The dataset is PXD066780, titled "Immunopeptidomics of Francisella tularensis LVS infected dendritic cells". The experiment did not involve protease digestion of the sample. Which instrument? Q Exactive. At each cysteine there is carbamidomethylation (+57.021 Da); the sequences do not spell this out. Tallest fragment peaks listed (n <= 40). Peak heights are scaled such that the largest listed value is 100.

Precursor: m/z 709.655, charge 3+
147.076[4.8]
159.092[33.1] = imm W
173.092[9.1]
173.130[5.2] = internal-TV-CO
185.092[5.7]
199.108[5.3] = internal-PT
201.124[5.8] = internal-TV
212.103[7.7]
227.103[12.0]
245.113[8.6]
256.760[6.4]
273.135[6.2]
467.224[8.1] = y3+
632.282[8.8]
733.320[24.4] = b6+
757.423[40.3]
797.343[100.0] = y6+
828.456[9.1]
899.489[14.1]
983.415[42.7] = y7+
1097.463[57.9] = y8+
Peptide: INKM[+15.9949]DDPTVNWSNERYE
Conf.: 90%
Alternatives: none close
Mods: oxidation on M4 | Chemical formula: C90H135N25O33S | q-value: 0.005 | Protein: Eukaryotic peptide chain release factor GTP-binding subunit ERF3A (Gspt1, Q8R050) | Residues: 356-372 | Species: Mus musculus | Residues whose order the peaks leave open: I1-D6, P7-V9, S12-E14, R15-E17